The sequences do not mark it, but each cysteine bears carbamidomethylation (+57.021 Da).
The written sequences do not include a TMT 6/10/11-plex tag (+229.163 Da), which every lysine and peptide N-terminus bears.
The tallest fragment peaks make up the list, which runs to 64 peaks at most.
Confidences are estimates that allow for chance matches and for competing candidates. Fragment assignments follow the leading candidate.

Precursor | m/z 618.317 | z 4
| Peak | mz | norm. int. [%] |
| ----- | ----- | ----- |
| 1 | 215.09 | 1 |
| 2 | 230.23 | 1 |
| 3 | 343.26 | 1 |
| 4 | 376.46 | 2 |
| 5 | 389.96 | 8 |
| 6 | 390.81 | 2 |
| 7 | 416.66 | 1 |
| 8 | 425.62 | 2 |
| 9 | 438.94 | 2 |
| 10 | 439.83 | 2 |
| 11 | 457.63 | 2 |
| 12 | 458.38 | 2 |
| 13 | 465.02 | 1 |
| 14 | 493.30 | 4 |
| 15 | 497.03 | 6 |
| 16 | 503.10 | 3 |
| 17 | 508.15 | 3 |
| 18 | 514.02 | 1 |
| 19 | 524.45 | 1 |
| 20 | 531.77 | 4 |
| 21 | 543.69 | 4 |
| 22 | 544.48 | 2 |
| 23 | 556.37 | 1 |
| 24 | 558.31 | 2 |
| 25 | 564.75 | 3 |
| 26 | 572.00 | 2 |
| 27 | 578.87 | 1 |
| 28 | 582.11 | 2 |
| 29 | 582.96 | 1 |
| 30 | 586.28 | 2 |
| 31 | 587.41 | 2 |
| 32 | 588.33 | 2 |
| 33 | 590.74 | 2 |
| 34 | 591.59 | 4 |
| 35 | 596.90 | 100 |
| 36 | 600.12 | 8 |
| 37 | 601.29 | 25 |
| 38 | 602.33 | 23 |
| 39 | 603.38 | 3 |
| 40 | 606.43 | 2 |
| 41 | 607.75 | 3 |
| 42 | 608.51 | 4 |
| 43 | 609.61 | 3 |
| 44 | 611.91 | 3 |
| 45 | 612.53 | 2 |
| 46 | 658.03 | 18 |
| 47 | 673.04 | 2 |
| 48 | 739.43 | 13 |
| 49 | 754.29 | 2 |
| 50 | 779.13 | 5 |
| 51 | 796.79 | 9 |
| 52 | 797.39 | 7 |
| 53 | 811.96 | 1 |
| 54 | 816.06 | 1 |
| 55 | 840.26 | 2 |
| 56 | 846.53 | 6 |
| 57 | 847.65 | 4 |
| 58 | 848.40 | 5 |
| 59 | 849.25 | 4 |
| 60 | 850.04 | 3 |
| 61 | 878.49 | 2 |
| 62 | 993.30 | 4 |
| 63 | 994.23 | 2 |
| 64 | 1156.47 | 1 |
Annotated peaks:
503.10,b2
601.29,y9 2+
658.03,y10 2+
739.43,y11 2+
796.79,y12 2+
846.53,y13 2+
878.49,b5
Likeliest peptide: ICEM[+15.9949]VDYIDATAKSHSR, high, 99%
Theoretical neutral mass: 2469.2398 Da
Intensity explained: 22%
Bonds covered: 6 of 16
Protein match: ATP-dependent 6-phosphofructokinase subunit alpha (PFK1, P16861)
Protein positions: 375-391
Protein's organism: Saccharomyces cerevisiae
Measured neutral mass: 2469.239 Da
Stretches of unproven order: I1-C2, E3-M4, D9-R17

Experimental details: The sample under study is from Saccharomyces cerevisiae. Reduction (TCEP), alkylation (iodoacetamide), chloroform-methanol cleanup, trypsin digestion, Sep-Pak desalting, TMT 2-plex labelling, basic-pH C18 fractionation into super-fractions, nano-LC C18 on Orbitrap Fusion/Lumos with CID MS2 ion trap and SPS-HCD MS3 (multinotch). The sample: run type: fraction series; method: TMT 2-plex, multinotch SPS-MS3, Orbitrap Fusion; fraction: super-fraction 10. MS2 resolution: low (0.5 m/z tolerance).